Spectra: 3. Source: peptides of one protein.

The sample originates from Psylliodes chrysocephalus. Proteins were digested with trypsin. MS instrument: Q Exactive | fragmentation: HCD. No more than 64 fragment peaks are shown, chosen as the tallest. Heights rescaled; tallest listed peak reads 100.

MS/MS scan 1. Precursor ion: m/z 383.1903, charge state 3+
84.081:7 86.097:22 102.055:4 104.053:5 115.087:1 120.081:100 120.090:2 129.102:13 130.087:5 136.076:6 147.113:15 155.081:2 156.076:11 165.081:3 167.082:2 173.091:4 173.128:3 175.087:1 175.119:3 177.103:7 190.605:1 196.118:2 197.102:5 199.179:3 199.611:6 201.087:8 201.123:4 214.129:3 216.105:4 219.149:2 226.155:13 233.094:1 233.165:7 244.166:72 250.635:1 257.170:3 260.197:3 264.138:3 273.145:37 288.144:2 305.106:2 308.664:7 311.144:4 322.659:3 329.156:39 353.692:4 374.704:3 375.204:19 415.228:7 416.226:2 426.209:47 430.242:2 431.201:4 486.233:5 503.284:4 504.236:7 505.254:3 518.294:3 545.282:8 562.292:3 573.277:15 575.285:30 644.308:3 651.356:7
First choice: GRDPFAEMPK [almost certain, 99%]
Assigned peaks: 84.081 Imm-K-NH3; 102.055 Imm-E; 104.053 Imm-M; 120.081 Imm-F; 129.102 y1-H2O; 130.087 y1-NH3; 147.113 y1; 156.076 b3-H2O(2+); 165.081 b3(2+); 173.091 internal AE-CO; 196.118 b2-H2O; 197.102 b2-NH3; 201.087 internal AE; 214.129 b2; 226.155 y2-H2O; 244.166 y2; 288.144 y5(2+); 311.144 b3-H2O; 322.659 b6(2+); 329.156 b3; 375.204 y3; 426.209 b4; 486.233 y4-H2O; 545.282 a5; 573.277 b5; 575.285 y5; 644.308 b6

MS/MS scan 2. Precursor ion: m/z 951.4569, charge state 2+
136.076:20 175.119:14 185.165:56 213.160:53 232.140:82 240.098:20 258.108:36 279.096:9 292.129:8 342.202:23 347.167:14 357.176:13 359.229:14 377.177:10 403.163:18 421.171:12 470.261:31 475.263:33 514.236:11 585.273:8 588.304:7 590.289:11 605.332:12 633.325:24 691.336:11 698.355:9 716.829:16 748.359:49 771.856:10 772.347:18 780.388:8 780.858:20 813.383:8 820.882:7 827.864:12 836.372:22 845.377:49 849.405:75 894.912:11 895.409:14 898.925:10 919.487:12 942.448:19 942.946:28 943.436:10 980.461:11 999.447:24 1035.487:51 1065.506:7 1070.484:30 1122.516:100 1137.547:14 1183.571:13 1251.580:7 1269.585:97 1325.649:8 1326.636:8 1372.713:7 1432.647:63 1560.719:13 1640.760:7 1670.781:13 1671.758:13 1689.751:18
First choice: LVEQYFSWTGTDKDGR [almost certain, 99%]
Assigned peaks: 136.076 Imm-Y; 175.119 y1; 185.165 a2; 213.160 b2; 232.140 y2; 240.098 internal EQ-H2O; 258.108 internal EQ; 292.129 internal QY; 342.202 b3; 347.167 y3; 357.176 internal VEQ; 403.163 internal EQY-H2O; 421.171 internal EQY; 470.261 b4; 475.263 y4; 590.289 y5; 605.332 a5; 633.325 b5; 691.336 y6; 716.829 y12(2+); 748.359 y7; 771.856 y13-H2O(2+); 772.347 y13-NH3(2+); 780.388 b6; 780.858 y13(2+); 836.372 y14-H2O(2+); 845.377 y14(2+); 849.405 y8; 894.912 y15(2+); 895.409 y15(2+) isotope; 942.448 precursor-H2O(2+); 942.946 precursor-NH3(2+); 1035.487 y9; 1122.516 y10; 1251.580 y11-H2O; 1269.585 y11; 1432.647 y12; 1560.719 y13; 1670.781 b14; 1689.751 y14

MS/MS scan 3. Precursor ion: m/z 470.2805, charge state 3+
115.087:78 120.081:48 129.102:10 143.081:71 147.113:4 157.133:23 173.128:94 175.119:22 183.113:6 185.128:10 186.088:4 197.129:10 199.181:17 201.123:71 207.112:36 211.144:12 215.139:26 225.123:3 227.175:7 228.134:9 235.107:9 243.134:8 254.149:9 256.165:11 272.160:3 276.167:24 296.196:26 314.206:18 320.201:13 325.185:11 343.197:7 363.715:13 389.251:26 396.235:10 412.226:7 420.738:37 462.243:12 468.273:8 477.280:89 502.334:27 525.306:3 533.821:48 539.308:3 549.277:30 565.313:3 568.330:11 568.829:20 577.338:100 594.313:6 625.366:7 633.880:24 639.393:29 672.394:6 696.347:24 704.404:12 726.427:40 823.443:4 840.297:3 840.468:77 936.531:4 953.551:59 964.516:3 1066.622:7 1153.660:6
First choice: AALSILNSHLLTR [almost certain, 99%]
Assigned peaks: 115.087 a2; 143.081 b2; 157.133 internal AL-CO; 173.128 internal LS-CO; 175.119 y1; 183.113 internal LS-H2O; 185.128 internal AL; 197.129 internal LT-H2O; 199.181 internal IL-CO; 201.123 internal LS; 215.139 internal LT; 227.175 internal IL; 228.134 internal LN; 254.149 internal ALS-H2O; 256.165 b3; 272.160 internal ALS; 276.167 y2; 296.196 internal LSI-H2O; 314.206 internal LSI; 320.201 y5(2+); 325.185 b4-H2O; 343.197 b4; 363.715 y6(2+); 389.251 y3; 412.226 y7-NH3(2+); 420.738 y7(2+); 468.273 y8-H2O(2+); 477.280 y8(2+); 502.334 y4; 525.306 y9-NH3(2+); 533.821 y9(2+); 568.330 y10-H2O(2+); 568.829 y10-NH3(2+); 577.338 y10(2+); 625.366 y11-NH3(2+); 633.880 y11(2+); 639.393 y5; 726.427 y6; 823.443 y7-NH3; 840.468 y7; 936.531 y8-NH3; 953.551 y8; 1153.660 y10

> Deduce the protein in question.
Elongation factor 1-gamma (PSYICH_LOCUS10838, A0A9P0D676).

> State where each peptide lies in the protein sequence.
AALSILNSHLLTR (137-149), GRDPFAEMPK (269-278), LVEQYFSWTGTDKDGR (404-419).

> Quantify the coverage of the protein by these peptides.
That is 39 of 428 residues, so 9%.